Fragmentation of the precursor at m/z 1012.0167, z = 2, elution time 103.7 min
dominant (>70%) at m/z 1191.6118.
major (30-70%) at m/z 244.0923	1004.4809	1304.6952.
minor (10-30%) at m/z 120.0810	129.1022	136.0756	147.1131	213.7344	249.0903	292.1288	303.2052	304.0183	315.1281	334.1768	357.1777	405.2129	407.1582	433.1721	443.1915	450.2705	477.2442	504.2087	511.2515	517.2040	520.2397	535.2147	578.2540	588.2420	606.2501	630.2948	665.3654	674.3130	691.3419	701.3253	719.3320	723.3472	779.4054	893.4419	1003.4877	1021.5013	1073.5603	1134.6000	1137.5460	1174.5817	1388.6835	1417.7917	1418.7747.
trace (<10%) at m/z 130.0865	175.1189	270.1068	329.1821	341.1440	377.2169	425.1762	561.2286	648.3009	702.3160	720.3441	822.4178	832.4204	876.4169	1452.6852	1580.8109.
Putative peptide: AGADAGYLIGIQNNSQFGVK
Est. probability: 0.99
Modifications: none
Monoisotopic mass: 2022.0171 Da
Matched intensity: 65%
Backbone bonds with an ion: 13 of 19
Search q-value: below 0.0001
Source protein: Outer membrane protein (HCBAA847_1133, A0AAI8QH29)
Location: 49-68
Measured neutral mass: 2022.019 Da
Order not shown by the fragments: A1-D4, A5-G6, S15-Q16, G18-V19
Fragment matches: immonium F 120.0810 | y_1-H2O 129.1022 | y_1-NH3 130.0865 | immonium Y 136.0756 | y_1 147.1131 | internal GAD 244.0923 | internal AGY 292.1288 | y_3 303.2052 | b_4 315.1281 | internal GYL 334.1768 | internal AGYL 405.2129 | internal DAGY 407.1582 | b_6-H2O 425.1762 | b_6 443.1915 | y_4 450.2705 | a_7 578.2540 | b_7-H2O 588.2420 | b_7 606.2501 | y_6 665.3654 | a_8 691.3419 | b_8-H2O 701.3253 | b_8 719.3320 | y_7 779.4054 | b_9 832.4204 | y_8-NH3 876.4169 | y_8 893.4419 | precursor-NH3²⁺ 1003.4877 | y_9-NH3 1004.4809 | y_9 1021.5013 | y_10 1134.6000 | y_11-NH3 1174.5817 | y_11 1191.6118 | y_12 1304.6952 | y_13 1417.7917

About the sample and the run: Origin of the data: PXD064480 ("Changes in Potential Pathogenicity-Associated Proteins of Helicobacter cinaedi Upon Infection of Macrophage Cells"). Sampled organism(s): Helicobacter cinaedi CCUG 18818 = ATCC BAA-847. Sample details: strain: ATCC BAA-847. The protease here was trypsin. Instrument = Q Exactive HF.